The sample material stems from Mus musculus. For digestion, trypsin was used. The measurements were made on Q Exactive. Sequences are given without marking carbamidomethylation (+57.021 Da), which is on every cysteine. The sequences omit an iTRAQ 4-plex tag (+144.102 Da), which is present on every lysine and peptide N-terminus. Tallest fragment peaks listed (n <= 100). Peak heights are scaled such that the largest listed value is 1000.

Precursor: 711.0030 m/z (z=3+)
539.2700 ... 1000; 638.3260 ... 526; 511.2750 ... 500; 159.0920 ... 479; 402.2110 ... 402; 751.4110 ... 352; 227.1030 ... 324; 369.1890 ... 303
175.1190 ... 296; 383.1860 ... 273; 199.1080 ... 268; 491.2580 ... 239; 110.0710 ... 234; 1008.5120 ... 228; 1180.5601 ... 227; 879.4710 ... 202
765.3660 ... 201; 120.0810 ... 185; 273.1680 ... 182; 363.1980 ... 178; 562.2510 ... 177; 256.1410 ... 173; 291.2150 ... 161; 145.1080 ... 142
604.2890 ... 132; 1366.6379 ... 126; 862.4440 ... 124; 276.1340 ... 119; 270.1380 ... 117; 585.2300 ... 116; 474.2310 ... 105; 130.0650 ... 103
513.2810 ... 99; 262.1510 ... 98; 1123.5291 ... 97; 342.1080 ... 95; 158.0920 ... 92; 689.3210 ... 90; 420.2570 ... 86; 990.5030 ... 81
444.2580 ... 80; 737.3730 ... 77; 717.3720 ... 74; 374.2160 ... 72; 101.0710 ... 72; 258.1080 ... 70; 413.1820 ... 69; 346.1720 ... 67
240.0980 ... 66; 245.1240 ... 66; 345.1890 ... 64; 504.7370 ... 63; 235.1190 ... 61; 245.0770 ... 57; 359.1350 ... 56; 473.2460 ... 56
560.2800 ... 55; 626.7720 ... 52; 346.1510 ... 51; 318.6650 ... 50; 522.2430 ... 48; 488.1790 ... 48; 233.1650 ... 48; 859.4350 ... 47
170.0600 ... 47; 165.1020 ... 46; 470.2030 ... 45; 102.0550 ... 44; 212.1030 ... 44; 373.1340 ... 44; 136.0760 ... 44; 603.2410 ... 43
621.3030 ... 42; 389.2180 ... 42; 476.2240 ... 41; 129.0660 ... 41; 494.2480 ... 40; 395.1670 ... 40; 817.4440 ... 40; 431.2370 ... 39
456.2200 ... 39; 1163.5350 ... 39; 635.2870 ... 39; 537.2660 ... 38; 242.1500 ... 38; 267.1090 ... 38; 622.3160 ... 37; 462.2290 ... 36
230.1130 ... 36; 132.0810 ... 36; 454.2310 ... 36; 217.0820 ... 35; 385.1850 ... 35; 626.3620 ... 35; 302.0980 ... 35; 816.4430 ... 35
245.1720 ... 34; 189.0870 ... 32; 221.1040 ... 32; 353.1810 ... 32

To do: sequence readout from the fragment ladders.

At charge 3+, a precursor m/z of 711.0030 gives a neutral mass of 2129.987 Da.

y ladder, read from the C-terminal end, beginning with water plus a proton (19.018):
y1 175.1190: +156.1012 = R
y2 262.1510: +87.0320 = S
y3 363.1980: +101.0470 = T
y4 491.2580: +128.0600 = Q
y5 638.3260: +147.0680 = F
y6 751.4110: +113.0850 = L/I
y7 879.4710: +128.0600 = Q
y8 1008.5120: +129.0410 = E
y9 1123.5291: +115.0171 = D
y10 1180.5601: +57.0310 = G
y11 1366.6379: +186.0778 = W
Delta mass, final y ion to intact peptide (MH+): 764.36 = residues left unassigned

The b ions, taken from the N-terminus, build up from a proton (1.007):
b1 273.1680: +272.1607 = Q with the terminal +144.10
b2 402.2110: +129.0430 = E
b3 539.2700: +137.0590 = H
b5 765.3660: +226.0960 = possibly E + P (order not shown)

From these steps alone: QEH[gap 226.0960]WGDEQLFQTSR. L is written for L/I.

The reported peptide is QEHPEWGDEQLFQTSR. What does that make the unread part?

PE weighs 226.095, for the gap of 226.0960.
The peptide's calculated mass is 2129.989 Da.

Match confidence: 99%
Identified fragments:
mz,ion
175.1190,y1
262.1510,y2
363.1980,y3
491.2580,y4
638.3260,y5
751.4110,y6
879.4710,y7
1008.5120,y8
1123.5291,y9
1180.5601,y10
1366.6379,y11
273.1680,b1
402.2110,b2
539.2700,b3
270.1380,b3++
318.6650,b4++
765.3660,b5
383.1860,b5++
476.2240,b6++
504.7370,b7++
562.2510,b8++
626.7720,b9++
158.0920,y1-NH3
245.1240,y2-NH3
345.1890,y3-H2O
346.1720,y3-NH3
473.2460,y4-H2O
474.2310,y4-NH3
621.3030,y5-NH3
862.4440,y7-NH3
431.2370,y7-H2O++
990.5030,y8-H2O
1163.5350,y10-NH3
385.1850,b2-NH3
522.2430,b3-NH3
245.1720,a1
374.2160,a2
511.2750,a3
737.3730,a5
189.0870,int(TS)
199.1080,int(PE-CO)
212.1030,int(QT-H2O)
217.0820,int(DE-CO)
227.1030,int(PE)
230.1130,int(QT)
235.1190,int(HP)
240.0980,int(EQ-H2O)
242.1500,int(QL)
245.0770,int(DE)
258.1080,int(EQ)
267.1090,int(EH)
276.1340,int(FQ)
302.0980,int(GDE)
359.1350,int(WGD)
373.1340,int(DEQ)
389.2180,int(QLF)
413.1820,int(PEW)
470.2030,int(PEWG)
488.1790,int(EWGD)
585.2300,int(PEWGD)
101.0710,imm(Q)
102.0550,imm(E)
110.0710,imm(H)
120.0810,imm(F)
159.0920,imm(W)
145.1080,tag ion